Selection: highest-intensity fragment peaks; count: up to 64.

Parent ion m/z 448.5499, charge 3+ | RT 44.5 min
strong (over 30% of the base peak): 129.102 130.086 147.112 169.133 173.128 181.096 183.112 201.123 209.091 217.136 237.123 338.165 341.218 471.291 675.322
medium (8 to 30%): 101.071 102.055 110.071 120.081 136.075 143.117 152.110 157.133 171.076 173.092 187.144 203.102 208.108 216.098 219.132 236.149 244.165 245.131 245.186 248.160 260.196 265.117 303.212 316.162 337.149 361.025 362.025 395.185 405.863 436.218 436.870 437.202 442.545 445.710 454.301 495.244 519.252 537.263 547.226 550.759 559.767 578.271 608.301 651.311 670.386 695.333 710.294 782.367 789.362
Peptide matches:
  QPEVTNPC[Carbamidomethyl]DRK - 99%
Monoisotopic mass: 1342.6299 Da
Error: -1.5 ppm
Share of listed intensity explained: 44%
Protein: Prolow-density lipoprotein receptor-related protein 1 (LRP1, Q07954)
Location: 4144-4154
Assignments:
101.07: a1
102.06: imm E
129.10: y1-H2O
130.09: y1-NH3
147.11: y1
152.11: y2(2+)
208.11: b2-H2O
209.09: b2-NH3
303.21: y2
337.15: b3-H2O
338.17: y5(2+)
395.19: y6(2+)
405.86: y10(3+)
436.22: b4-H2O
437.20: b4-NH3
442.55: precursor-H2O(3+)
445.71: y7(2+)
495.24: y8(2+)
537.26: b5-H2O
550.76: y9-H2O(2+)
559.77: y9(2+)
578.27: y4
608.30: y10(2+)
651.31: b6-H2O
675.32: y5
789.36: y6

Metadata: Species of origin: Homo sapiens. Sample conditions: material: colorectal tissue, microdissected cells (FFPE); clinical group: normal mucosa. Protease used: trypsin. The method of fragmentation was HCD.